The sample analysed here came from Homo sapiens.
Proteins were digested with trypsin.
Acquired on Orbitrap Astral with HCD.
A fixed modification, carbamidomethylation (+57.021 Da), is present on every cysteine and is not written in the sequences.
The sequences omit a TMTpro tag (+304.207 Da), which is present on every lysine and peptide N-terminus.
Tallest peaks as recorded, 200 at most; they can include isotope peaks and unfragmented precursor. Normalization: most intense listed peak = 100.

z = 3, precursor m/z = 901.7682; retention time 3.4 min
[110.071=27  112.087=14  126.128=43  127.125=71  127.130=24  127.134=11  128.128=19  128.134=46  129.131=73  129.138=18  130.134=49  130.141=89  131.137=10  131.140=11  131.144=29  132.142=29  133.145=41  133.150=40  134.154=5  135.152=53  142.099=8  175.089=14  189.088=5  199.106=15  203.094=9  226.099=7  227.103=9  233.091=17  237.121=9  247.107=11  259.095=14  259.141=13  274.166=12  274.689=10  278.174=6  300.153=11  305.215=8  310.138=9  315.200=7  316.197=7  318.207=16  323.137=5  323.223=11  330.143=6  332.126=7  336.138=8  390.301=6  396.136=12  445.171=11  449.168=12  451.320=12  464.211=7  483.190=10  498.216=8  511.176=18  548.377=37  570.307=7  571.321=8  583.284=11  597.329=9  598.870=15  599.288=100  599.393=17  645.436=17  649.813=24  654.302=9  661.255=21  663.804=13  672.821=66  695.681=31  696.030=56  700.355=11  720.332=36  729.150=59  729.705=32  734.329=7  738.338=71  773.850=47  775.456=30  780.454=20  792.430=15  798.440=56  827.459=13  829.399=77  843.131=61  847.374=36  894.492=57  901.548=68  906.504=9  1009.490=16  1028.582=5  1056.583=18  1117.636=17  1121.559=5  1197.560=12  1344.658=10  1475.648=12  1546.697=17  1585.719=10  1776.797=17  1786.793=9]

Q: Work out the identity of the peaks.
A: 451.320 = y(1), 548.377 = y(2), 274.689 = y(2)(2+), 318.207 = y(3)(2+), 571.321 = b(2), 700.355 = b(3), 829.399 = b(4), 672.821 = b(9)(2+), 1475.648 = b(10), 738.338 = b(10)(2+), 1546.697 = b(11), 773.850 = b(11)(2+), 780.454 = y(4)-18, 570.307 = y(7)-18(2+), 1009.490 = b(6)-18, 1197.560 = b(8)-18, 599.288 = b(8)-18(2+), 663.804 = b(9)-18(2+), 1786.793 = b(13)-18, 300.153 = internal-PTT, 332.126 = internal-EMA, 449.168 = internal-TSEM, 110.071 = imm(H), 305.215 = cleaved tag, 126.128 = reporter ion, 127.125 = reporter ion, 127.130 = reporter ion, 127.134 = reporter ion, 128.128 = reporter ion, 128.134 = reporter ion, 129.131 = reporter ion, 129.138 = reporter ion, 130.134 = reporter ion, 130.141 = reporter ion, 131.137 = reporter ion, 131.140 = reporter ion, 131.144 = reporter ion, 132.142 = reporter ion, 133.145 = reporter ion, 133.150 = reporter ion, 134.154 = reporter ion, 135.152 = reporter ion

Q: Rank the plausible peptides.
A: EHEEPTTSEMAEETYSPK - almost certain

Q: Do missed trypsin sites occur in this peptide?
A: None present.

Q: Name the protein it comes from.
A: Insulin-like growth factor-binding protein 5 (IGFBP5, P24593), residues 118 to 135.

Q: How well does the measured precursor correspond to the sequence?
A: The calculated m/z is 901.7699, so the error is -1.9 ppm.